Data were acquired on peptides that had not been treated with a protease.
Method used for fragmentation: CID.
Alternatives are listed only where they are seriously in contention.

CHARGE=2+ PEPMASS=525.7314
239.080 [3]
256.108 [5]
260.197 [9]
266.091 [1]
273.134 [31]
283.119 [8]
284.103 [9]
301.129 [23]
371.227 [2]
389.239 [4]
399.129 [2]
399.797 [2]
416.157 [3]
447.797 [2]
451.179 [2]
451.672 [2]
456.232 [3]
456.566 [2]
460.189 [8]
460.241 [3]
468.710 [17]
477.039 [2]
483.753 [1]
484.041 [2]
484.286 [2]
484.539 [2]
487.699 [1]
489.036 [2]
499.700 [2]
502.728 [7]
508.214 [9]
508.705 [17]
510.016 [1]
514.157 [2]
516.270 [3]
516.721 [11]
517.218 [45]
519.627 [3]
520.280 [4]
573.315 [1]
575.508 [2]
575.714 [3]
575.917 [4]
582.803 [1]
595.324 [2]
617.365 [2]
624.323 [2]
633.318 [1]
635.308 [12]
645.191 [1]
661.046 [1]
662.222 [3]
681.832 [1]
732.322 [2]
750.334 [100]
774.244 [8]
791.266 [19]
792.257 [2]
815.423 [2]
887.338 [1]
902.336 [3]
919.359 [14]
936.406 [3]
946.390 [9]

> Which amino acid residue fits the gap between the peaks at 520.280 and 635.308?
The residue matching the gap of 115.028 is aspartate (D), residue mass 115.027.

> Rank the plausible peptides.
NWDDMEKI
ID confidence: firm
Also possible: -

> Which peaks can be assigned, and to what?
260.197 -> y_2, 273.134 -> a_2, 283.119 -> b_2-18, 284.103 -> b_2-17, 301.129 -> b_2, 371.227 -> y_3-18, 389.239 -> y_3, 399.129 -> b_3-17, 416.157 -> b_3, 451.179 -> b_7-18^2+, 451.672 -> b_7-17^2+, 468.710 -> y_7^2+, 514.157 -> b_4-17, 516.721 -> parent-18^2+, 517.218 -> parent-17^2+, 520.280 -> y_4, 635.308 -> y_5, 645.191 -> b_5-17, 662.222 -> b_5, 732.322 -> y_6-18, 750.334 -> y_6, 774.244 -> b_6-17, 791.266 -> b_6, 902.336 -> b_7-17, 919.359 -> b_7, 936.406 -> y_7

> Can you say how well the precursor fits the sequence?
m/z calculated: 525.7317. Resulting error: -0.5 ppm.

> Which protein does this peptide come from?
Actin, cytoplasmic 2 (ACTG1, P63261), residues 78 to 85 (shared; other genes: 11).

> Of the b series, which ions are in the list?
b2, b3, b5, b6 and b7.

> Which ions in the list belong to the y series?
y2, y3, y4, y5, y6 and y7.